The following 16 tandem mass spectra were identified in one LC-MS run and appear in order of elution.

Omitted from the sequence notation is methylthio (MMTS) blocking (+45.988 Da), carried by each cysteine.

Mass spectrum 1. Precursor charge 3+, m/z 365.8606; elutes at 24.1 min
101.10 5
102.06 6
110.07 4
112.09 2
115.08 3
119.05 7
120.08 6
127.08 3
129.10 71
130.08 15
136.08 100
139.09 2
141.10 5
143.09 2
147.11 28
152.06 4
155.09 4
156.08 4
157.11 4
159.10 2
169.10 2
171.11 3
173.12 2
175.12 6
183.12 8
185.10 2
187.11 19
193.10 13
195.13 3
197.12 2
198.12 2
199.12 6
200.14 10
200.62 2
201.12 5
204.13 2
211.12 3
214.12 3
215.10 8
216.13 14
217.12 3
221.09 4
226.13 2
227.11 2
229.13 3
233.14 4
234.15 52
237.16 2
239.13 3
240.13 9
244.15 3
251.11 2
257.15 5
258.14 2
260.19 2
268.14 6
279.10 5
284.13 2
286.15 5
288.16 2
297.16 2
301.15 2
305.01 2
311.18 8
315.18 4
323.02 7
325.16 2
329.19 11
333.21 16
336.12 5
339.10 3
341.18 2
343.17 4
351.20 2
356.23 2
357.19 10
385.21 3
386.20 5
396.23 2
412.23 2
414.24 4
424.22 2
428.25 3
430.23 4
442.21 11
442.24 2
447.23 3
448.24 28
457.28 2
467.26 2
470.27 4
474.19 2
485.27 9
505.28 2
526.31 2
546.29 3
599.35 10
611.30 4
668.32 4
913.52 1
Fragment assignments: y2 234.15; y3 333.21; y4 448.24; y5 611.30; y6 668.32; b2 200.14; b4 428.25; b5 485.27; y1-H2O 129.10; y2-H2O 216.13; y4-H2O 430.23; b5-H2O 467.26; a5 457.28; internal VS 187.11; internal GY-CO 193.10; internal DV 215.10; internal GY 221.09; internal GYD 336.12; internal KEVG 414.24; imm. Y 136.08
Rank 1: AKEVGYDVSK
Assignment confidence: very high
Runners-up: n/a

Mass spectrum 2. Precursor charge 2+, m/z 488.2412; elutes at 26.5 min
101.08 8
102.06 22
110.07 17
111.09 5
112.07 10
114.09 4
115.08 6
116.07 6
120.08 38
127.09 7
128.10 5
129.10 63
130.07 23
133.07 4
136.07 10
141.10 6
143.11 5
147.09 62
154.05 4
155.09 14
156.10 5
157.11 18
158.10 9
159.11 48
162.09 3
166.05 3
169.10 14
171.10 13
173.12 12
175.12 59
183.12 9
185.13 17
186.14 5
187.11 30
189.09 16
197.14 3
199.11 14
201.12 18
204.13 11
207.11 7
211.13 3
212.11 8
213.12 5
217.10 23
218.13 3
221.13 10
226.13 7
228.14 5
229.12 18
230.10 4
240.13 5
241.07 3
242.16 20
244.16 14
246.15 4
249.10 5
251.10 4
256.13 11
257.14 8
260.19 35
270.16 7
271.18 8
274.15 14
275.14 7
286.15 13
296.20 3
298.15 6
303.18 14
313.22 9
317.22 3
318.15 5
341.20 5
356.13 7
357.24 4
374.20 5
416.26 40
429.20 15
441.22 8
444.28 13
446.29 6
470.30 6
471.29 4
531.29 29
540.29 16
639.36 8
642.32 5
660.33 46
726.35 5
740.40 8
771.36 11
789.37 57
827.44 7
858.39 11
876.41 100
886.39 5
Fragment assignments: y1 175.12; y2 303.18; y3 416.26; y4 531.29; y5 660.33; y6 789.37; y7 876.41; b2 187.11; y2-NH3 286.15; y5-H2O 642.32; y6-H2O 771.36; y7-H2O 858.39; a2 159.11; imm. E 102.06
Rank 1: VSEEDLQR
Assignment confidence: very high
Runners-up: n/a
Further peaks fit a co-eluting peptide: FSTVVHER (2+, m/z 487.76): y3 441.22; y4 540.29; y5 639.36; y6 740.40; y7 827.44

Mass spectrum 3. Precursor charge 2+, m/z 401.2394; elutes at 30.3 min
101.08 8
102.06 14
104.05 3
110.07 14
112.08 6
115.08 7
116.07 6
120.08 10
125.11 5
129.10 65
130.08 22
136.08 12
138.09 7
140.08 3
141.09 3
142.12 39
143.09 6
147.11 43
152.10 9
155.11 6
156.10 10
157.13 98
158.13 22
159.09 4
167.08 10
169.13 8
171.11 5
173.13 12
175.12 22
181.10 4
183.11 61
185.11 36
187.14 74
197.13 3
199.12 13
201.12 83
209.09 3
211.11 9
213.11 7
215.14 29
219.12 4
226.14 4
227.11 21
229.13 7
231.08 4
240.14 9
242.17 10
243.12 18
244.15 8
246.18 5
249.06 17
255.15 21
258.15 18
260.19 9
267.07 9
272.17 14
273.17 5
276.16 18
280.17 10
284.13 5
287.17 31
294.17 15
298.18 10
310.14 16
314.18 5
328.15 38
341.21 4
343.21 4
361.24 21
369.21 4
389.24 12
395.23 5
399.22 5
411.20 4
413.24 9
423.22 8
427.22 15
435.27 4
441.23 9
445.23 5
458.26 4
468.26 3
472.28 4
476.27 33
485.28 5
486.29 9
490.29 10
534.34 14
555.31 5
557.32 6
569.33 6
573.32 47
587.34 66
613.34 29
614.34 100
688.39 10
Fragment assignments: y1 147.11; y2 260.19; y3 389.24; y4 490.29; y5 587.34; y5(2+) 294.17; b2 215.14; b4 413.24; y4-H2O 472.28; y5-H2O 569.33; b4-H2O 395.23; a2 187.14
Rank 1: TLPTEIK
Assignment confidence: high
Runners-up: n/a

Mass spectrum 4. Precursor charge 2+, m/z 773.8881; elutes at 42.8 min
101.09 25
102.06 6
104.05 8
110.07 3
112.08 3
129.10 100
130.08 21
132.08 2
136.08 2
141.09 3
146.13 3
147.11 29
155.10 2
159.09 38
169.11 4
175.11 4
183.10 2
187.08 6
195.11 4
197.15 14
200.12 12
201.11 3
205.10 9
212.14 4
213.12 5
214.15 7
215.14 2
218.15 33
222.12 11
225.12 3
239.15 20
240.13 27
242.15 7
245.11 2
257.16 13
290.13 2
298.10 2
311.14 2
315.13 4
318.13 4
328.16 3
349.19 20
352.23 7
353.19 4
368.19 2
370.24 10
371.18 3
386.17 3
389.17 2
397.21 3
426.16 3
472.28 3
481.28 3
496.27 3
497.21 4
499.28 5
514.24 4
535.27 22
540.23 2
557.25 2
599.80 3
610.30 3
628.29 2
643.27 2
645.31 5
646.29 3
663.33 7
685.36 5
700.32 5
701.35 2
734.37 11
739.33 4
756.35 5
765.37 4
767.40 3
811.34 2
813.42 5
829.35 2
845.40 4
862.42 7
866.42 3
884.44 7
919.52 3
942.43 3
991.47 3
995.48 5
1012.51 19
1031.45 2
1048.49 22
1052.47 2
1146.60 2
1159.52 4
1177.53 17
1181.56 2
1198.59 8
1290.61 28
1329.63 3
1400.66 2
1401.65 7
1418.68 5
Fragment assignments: y1 147.11; y2 218.15; y3 349.19; y4 535.27; y5 663.33; y6 734.37; y7 862.42; y8 991.47; y9 1048.49; y10 1177.53; y11 1290.61; y12 1418.68; b2 257.16; b3 370.24; b4 499.28; b6 685.36; b7 813.42; b8 884.44; b9 1012.51; b10 1198.59; b10(2+) 599.80; b11 1329.63; b12 1400.66; y1-H2O 129.10; y5-NH3 646.29; y7-NH3 845.40; y9-NH3 1031.45; y10-H2O 1159.52; y12-NH3 1401.65; b2-H2O 239.15; b2-NH3 240.13; b3-H2O 352.23; b4-H2O 481.28; b9-NH3 995.48; b10-NH3 1181.56; precursor-NH3(2+) 765.37; internal QL-CO 214.15; internal QL 242.15; internal GEQ 315.13; internal QAQ 328.16; internal WMA 389.17; internal QAQW 514.24; imm. M 104.05; imm. W 159.09
Rank 1: KQLEGEQAQWMAK
Assignment confidence: very high
Runners-up: n/a

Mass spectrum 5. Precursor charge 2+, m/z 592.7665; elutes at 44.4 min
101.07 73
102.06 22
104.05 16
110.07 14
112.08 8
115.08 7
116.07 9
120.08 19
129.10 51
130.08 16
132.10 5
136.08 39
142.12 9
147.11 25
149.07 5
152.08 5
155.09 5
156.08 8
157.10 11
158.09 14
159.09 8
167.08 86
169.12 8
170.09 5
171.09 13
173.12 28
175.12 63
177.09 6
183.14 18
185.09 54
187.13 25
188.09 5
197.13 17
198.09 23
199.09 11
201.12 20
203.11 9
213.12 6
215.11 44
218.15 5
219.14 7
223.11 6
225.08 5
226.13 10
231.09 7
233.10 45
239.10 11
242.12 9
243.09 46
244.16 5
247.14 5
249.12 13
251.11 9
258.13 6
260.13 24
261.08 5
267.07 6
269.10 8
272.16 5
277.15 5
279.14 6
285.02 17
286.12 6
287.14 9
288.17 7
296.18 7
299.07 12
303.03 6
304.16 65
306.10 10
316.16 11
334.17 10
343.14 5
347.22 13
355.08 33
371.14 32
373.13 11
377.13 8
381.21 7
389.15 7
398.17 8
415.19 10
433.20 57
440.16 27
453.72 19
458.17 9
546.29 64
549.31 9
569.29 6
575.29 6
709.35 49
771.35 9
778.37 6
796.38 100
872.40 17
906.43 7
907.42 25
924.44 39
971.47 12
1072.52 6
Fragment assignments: y1 175.12; y2 304.16; y3 433.20; y4 546.29; y5 709.35; y6 796.38; y7 924.44; b3 389.15; y1-NH3 158.09; y2-NH3 287.14; y6-H2O 778.37; y7-H2O 906.43; y7-NH3 907.42; y7-H2O(2+) 453.72; b3-H2O 371.14; b4-H2O 458.17; a2 233.10; imm. M 104.05; imm. Y 136.08
Rank 1: EMQSYIEER
Assignment confidence: very high
Runners-up: n/a

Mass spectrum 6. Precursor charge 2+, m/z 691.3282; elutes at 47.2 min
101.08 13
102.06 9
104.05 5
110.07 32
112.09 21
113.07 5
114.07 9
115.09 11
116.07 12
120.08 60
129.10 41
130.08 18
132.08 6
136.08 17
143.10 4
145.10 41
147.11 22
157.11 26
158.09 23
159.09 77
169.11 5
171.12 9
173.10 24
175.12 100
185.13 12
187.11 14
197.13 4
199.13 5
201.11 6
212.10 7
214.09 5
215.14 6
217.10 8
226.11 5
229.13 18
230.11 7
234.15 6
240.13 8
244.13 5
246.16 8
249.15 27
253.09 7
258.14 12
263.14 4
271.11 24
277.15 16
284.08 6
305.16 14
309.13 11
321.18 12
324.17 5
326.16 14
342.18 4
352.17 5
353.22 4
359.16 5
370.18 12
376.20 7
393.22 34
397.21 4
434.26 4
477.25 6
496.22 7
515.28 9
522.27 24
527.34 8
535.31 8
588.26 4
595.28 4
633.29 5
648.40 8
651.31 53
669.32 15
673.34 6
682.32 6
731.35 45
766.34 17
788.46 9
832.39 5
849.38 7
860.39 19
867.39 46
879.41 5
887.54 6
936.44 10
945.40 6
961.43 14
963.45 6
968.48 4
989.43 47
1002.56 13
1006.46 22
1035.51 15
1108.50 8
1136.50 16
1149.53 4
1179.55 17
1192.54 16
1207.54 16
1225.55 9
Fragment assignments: y1 175.12; y3 393.22; y4 522.27; y5 651.31; y5(2+) 326.16; y6 766.34; y7 867.39; b4 515.28; b6 731.35; b7 860.39; b8 989.43; b9 1136.50; b10 1207.54; y1-H2O 157.11; y1-NH3 158.09; y2-NH3 229.13; y3-NH3 376.20; y7-H2O 849.38; y8-NH3 1006.46; y9-NH3 1192.54; a2 145.10; a7 832.39; a8 961.43; a9 1108.50; a10 1179.55; precursor-H2O(2+) 682.32; imm. E 102.06; imm. R-NH3 112.09; imm. F 120.08; imm. W 159.09
Rank 1: TAWRTDEEFAR
Assignment confidence: very high
Runners-up: n/a

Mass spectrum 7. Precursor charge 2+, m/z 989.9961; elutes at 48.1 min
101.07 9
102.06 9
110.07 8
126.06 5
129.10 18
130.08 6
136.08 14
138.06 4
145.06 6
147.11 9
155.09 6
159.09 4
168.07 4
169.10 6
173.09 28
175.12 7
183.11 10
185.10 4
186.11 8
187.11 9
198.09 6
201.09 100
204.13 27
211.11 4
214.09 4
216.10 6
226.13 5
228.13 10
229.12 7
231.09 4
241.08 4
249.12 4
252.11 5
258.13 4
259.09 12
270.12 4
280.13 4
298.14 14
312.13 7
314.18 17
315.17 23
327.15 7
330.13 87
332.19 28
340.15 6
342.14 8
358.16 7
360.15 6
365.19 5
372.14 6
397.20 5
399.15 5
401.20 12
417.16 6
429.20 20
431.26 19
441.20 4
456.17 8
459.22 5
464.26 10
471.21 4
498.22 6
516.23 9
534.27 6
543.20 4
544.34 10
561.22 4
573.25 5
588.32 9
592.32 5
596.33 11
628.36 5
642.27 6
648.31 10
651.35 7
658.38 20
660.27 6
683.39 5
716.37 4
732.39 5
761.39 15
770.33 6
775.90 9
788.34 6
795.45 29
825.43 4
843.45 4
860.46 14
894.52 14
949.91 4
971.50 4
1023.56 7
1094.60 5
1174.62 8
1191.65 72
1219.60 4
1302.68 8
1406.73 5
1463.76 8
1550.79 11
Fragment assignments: y3 332.19; y4 431.26; y5 544.34; y6 658.38; y7 795.45; y8 894.52; y9 1023.56; y10 1094.60; y11 1191.65; y11(2+) 596.33; y13 1406.73; y14 1463.76; y14(2+) 732.39; y15 1550.79; y15(2+) 775.90; y16(2+) 825.43; b3 330.13; b4 429.20; b5 516.23; b6 573.25; b7 660.27; b8 788.34; y2-NH3 187.11; y3-H2O 314.18; y3-NH3 315.17; y11-NH3 1174.62; y12-NH3 1302.68; y12-H2O(2+) 651.35; b5-H2O 498.22; b7-H2O 642.27; b8-H2O 770.33; a2 173.09; a4 401.20; internal SG 145.06; internal PA 169.10; internal SQ-H2O 198.09; internal SQ 216.10; internal NL 228.13; internal EV 229.12; internal HN 252.11; internal EE 259.09; internal PAE-H2O 280.13; internal PAE 298.14; internal EEV 358.16; internal SGSQ 360.15; internal HNL 365.19; internal VHNL 464.26; internal PAEVH 534.27; internal PAEVHN 648.31; imm. E 102.06; imm. H 110.07
Rank 1: AEEVSGSQPAEVHNLVQGK
Assignment confidence: very high
Runners-up: n/a

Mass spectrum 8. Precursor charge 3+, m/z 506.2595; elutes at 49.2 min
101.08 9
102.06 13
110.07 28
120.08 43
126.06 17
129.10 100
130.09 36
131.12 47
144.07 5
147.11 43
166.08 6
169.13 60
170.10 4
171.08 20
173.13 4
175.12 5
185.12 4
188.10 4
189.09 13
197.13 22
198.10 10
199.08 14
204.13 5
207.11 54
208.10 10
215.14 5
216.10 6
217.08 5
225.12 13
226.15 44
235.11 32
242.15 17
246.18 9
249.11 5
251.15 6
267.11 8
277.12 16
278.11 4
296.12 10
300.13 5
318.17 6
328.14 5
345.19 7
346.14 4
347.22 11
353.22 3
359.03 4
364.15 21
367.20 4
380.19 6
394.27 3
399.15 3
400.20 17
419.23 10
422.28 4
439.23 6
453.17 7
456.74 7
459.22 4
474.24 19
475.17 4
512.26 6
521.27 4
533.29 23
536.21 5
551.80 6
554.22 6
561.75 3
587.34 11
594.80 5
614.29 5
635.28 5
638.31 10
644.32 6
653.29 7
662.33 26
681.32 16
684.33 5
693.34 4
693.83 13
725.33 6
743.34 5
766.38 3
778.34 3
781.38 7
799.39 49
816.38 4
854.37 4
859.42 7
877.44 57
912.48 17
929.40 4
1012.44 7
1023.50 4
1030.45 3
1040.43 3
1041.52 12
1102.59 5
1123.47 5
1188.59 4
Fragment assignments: y1 147.11; y2 246.18; y5 533.29; y6 662.33; y7 799.39; y7(2+) 400.20; y8 912.48; y8(2+) 456.74; y9 1041.52; y9(2+) 521.27; y10 1188.59; y10(2+) 594.80; y11(2+) 638.31; b2 242.15; y1-H2O 129.10; y1-NH3 130.09; y6-H2O 644.32; y7-H2O 781.38; y9-H2O(2+) 512.26; y12-H2O(2+) 693.34; y12-NH3(2+) 693.83; b2-NH3 225.12; b4-NH3 459.22; internal SFE 364.15; internal HEGE 453.17; imm. E 102.06; imm. H 110.07; imm. F 120.08
Rank 1: IQSFEIHEGETVK
Assignment confidence: very high
Runners-up: n/a

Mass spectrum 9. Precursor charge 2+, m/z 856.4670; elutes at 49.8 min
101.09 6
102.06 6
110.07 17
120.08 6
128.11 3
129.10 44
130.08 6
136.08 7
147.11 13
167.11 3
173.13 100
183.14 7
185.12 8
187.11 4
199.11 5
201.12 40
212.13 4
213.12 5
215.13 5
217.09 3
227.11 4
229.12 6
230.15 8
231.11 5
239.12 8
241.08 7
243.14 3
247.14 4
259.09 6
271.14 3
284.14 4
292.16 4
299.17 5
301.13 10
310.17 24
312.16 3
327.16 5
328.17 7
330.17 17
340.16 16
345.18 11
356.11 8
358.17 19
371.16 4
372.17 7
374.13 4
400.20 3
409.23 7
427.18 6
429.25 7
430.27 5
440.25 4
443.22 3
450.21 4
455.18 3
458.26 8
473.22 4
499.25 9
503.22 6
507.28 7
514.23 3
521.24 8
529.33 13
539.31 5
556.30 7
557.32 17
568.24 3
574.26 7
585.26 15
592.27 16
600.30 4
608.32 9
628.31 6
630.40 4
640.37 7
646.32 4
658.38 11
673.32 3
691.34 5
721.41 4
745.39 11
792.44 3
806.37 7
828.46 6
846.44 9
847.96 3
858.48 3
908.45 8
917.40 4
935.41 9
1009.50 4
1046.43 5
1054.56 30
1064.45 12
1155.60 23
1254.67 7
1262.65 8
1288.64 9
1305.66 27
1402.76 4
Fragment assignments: y1 147.11; y2 310.17; y7 828.46; y9 1054.56; y10 1155.60; y11 1254.67; b2 230.15; b3 345.18; b4 458.26; b5 557.32; b6 658.38; b13 1402.76; y1-H2O 129.10; b2-NH3 213.12; b3-H2O 327.16; b4-H2O 440.25; b5-H2O 539.31; b6-H2O 640.37; a5 529.33; precursor-NH3(2+) 847.96; internal TDL 330.17; internal PEGSK 499.25; internal PEGSKF 646.32; imm. F 120.08; imm. Y 136.08
Rank 1: KTDLVTPEGSKFVYK
Assignment confidence: very high
Runners-up: n/a

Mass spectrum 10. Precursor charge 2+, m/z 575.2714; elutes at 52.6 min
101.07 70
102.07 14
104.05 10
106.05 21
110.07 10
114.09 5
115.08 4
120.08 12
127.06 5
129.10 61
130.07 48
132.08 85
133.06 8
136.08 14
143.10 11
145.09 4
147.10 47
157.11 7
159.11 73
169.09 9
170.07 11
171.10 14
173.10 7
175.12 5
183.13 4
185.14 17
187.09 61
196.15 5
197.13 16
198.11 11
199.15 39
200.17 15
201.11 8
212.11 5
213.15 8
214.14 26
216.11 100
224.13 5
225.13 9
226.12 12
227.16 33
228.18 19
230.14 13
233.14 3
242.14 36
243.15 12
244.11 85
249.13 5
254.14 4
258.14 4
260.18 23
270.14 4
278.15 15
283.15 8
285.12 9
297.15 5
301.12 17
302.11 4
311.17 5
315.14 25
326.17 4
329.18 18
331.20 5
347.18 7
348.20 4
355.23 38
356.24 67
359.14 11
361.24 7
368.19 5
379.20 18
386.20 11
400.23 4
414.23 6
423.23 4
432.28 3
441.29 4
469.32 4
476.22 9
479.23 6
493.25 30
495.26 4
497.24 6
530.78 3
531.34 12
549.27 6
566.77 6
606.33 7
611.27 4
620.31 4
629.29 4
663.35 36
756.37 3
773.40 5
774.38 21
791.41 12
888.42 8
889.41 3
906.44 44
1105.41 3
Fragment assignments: y2 278.15; y3 379.20; y4 493.25; y5 606.33; y6 663.35; y7 791.41; y8 906.44; b3 359.14; y4-NH3 476.22; y7-H2O 773.40; y7-NH3 774.38; y8-H2O 888.42; y8-NH3 889.41; a2 216.11; internal INT-H2O 311.17; internal INT 329.18; imm. M 104.05
Rank 1: GWDQGINTMK
Assignment confidence: very high
Runners-up: n/a

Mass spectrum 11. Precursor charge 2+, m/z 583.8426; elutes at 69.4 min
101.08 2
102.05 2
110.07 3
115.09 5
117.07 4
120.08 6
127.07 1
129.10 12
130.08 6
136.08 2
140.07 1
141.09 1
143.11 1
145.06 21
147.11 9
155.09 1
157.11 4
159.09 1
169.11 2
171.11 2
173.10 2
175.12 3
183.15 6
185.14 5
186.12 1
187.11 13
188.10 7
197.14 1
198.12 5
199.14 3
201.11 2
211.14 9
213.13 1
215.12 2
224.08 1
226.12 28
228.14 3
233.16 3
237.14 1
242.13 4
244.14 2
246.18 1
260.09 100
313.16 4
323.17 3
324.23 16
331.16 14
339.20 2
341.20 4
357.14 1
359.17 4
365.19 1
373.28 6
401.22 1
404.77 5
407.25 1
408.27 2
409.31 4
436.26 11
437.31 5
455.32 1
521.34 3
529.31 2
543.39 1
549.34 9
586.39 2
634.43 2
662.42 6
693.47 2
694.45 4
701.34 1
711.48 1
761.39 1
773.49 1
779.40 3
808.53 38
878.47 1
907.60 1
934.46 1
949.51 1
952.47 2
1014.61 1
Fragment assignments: y1 147.11; y3 373.28; y6 711.48; y7 808.53; y7(2+) 404.77; y8 907.60; b2 145.06; y6-NH3 694.45; a2 117.07
Rank 1: SGDVPQPILLK
Assignment confidence: very high
Runners-up: n/a

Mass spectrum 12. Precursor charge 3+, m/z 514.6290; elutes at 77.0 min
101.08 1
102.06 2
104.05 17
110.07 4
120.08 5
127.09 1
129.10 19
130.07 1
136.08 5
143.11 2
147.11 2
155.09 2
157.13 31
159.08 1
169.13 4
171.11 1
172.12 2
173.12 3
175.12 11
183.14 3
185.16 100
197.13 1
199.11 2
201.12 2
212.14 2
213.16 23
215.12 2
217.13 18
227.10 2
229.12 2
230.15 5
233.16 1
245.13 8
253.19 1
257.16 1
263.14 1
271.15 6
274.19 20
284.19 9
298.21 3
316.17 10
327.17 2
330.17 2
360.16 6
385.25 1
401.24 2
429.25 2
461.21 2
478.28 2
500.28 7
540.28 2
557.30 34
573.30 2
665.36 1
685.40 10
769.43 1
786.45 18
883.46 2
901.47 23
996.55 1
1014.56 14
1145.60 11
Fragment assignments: y1 175.12; y2 274.19; y4 500.28; y5 557.30; y6 685.40; y7 786.45; y8 901.47; y9 1014.56; y10 1145.60; y10(2+) 573.30; y12(2+) 665.36; b2 213.16; y2-NH3 257.16; y5-NH3 540.28; y8-H2O 883.46; y9-H2O 996.55; internal TK-H2O 212.14; internal PE 227.10; internal LD 229.12; internal TK 230.15; internal IM 245.13; internal AIM 316.17; internal LDT 330.17; internal MLD 360.16; internal IAIM 429.25; internal MLDT 461.21; imm. M 104.05
Rank 1: VIAIMLDTKGPEVR
Assignment confidence: very high
Runners-up: n/a

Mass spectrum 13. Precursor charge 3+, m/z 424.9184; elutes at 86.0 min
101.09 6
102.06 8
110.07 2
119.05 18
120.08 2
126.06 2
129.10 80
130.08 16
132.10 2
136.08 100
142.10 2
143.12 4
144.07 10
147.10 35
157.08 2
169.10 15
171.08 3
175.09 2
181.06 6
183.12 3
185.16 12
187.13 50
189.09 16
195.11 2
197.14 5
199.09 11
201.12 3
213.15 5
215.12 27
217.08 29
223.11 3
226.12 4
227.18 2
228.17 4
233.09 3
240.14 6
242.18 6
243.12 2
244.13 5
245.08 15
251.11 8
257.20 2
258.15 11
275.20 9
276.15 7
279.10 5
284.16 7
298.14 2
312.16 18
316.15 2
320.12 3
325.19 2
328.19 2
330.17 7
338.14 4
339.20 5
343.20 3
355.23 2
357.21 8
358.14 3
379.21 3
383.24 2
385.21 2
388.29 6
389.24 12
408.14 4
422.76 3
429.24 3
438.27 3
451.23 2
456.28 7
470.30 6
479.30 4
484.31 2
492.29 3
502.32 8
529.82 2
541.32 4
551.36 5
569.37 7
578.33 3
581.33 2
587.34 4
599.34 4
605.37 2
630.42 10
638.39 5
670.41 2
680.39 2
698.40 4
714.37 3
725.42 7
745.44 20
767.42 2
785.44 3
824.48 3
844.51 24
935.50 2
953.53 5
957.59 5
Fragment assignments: y3 389.24; y4 502.32; y5 630.42; y6 745.44; y7 844.51; y7(2+) 422.76; y8 957.59; y8(2+) 479.30; y9(2+) 529.82; y10(2+) 587.34; b3 316.15; b4 429.24; y1-H2O 129.10; y2-H2O 258.15; y4-H2O 484.31; y8-H2O(2+) 470.30; y10-H2O(2+) 578.33; b3-H2O 298.14
Rank 1: VDTLVDKLLEK
Assignment confidence: high
Runners-up: n/a

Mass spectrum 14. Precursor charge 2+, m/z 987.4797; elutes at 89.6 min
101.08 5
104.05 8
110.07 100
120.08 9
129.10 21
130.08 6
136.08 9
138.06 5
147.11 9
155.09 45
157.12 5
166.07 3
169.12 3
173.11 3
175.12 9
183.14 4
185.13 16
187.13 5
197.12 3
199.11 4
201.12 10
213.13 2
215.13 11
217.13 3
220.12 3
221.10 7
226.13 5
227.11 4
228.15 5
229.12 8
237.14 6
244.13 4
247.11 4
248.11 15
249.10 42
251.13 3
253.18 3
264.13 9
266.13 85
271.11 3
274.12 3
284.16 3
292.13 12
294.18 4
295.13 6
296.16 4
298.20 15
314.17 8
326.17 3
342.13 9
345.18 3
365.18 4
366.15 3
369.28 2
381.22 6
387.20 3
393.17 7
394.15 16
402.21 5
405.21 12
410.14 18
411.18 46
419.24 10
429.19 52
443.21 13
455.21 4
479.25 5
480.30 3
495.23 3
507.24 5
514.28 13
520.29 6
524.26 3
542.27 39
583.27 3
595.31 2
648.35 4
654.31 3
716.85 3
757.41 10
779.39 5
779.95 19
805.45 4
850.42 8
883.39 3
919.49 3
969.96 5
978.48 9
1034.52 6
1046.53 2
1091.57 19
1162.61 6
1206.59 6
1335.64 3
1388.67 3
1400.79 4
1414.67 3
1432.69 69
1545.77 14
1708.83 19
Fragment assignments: y1 175.12; y3 419.24; y4 520.29; y5 648.35; y6 779.39; y7 850.42; y8 978.48; y9 1091.57; y10 1206.59; y11 1335.64; y12 1432.69; y12(2+) 716.85; y13 1545.77; y14 1708.83; b2 266.13; b3 429.19; b4 542.27; b7 883.39; y3-NH3 402.21; y12-H2O 1414.67; b2-H2O 248.11; b2-NH3 249.10; b3-H2O 411.18; b4-H2O 524.26; a4 514.28; internal DL-CO 201.12; internal DL 229.12; internal QY-CO 264.13; internal QY 292.13; internal PED 342.13; internal QYL 405.21; internal LPED 455.21; internal PEDLQ 583.27; internal PEDLQA 654.31; imm. M 104.05; imm. H 110.07; imm. F 120.08; imm. Y 136.08
Rank 1: HQYLPEDLQAMQTPFR
Assignment confidence: very high
Runners-up: n/a

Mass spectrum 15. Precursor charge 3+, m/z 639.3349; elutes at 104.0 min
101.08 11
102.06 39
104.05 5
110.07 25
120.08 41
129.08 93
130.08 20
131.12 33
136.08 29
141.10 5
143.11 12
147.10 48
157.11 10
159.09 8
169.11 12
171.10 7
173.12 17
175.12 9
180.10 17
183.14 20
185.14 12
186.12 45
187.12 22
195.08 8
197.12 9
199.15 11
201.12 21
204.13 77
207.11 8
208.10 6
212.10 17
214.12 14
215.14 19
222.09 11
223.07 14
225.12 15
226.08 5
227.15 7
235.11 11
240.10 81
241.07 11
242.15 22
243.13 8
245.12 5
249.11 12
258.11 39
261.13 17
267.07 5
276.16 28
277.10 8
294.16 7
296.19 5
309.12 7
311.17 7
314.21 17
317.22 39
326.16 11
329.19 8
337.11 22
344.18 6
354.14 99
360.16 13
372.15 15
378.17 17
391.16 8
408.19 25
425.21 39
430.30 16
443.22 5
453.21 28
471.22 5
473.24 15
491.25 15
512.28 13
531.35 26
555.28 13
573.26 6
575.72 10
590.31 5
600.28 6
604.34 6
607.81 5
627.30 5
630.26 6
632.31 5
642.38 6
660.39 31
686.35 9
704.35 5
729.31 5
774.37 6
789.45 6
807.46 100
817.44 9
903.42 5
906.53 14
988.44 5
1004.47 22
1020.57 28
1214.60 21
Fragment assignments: y4 512.28; y5 627.30; y6 774.37; y7 903.42; y8 1004.47; y10 1214.60; y10(2+) 607.81; b2 242.15; b3 329.19; b3-H2O 311.17; imm. E 102.06; imm. M 104.05; imm. H 110.07; imm. F 120.08
Rank 1: LQSILM(ox)PLTEFDHVEK
Assignment confidence: high
Runners-up: n/a

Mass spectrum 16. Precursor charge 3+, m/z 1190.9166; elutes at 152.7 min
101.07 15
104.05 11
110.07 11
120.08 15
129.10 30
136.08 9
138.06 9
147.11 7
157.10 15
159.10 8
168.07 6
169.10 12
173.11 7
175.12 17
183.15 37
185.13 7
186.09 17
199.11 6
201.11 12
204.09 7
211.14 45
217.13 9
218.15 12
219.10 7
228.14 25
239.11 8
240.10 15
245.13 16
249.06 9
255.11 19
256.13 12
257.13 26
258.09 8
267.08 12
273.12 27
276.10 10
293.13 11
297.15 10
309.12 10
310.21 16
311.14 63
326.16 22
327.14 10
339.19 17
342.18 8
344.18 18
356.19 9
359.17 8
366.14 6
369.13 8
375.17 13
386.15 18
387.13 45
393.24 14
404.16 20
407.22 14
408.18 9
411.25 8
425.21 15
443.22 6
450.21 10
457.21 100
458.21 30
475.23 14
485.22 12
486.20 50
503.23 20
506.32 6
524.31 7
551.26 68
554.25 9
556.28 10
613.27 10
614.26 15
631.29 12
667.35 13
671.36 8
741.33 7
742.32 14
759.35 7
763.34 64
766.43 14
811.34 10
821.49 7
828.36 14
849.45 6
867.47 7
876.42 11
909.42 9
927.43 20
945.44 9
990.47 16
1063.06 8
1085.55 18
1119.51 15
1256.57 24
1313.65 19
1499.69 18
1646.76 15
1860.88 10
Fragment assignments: y1 175.12; y4 450.21; y5 551.26; y7 763.34; y8 876.42; y9 990.47; y10 1119.51; y11 1256.57; y14 1499.69; y15 1646.76; y17 1860.88; y20(2+) 1085.55; y24(2+) 1313.65; b3 273.12; b4 404.16; b5 503.23; b6 631.29; b7 759.35; b9 945.44; b3-H2O 255.11; b4-H2O 386.15; b4-NH3 387.13; b5-H2O 485.22; b5-NH3 486.20; b6-H2O 613.27; b6-NH3 614.26; b7-H2O 741.33; b7-NH3 742.32; b8-H2O 828.36; b9-H2O 927.43; a1 101.07; a5 475.23; internal PL 211.14; internal VQ 228.14; internal LM 245.13; internal QQ 257.13; internal GSM 276.10; internal VQQ 356.19; internal MVQ 359.17; internal GSMV 375.17; internal VQQS 443.22; internal PLMD 457.21; internal PLMDPL 667.35; imm. M 104.05; imm. F 120.08
Rank 1: QGSMVQQSVPLMDPLVTLFGSVHENLPDTGSMR
Assignment confidence: very high
Runners-up: n/a

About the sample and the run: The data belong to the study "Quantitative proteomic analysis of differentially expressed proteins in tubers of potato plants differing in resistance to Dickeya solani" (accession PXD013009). The origin of the sample is Solanum tuberosum. Experimental condition: material: tuber tissue. Proteins were cut into peptides with trypsin. Instrument = Q Exactive.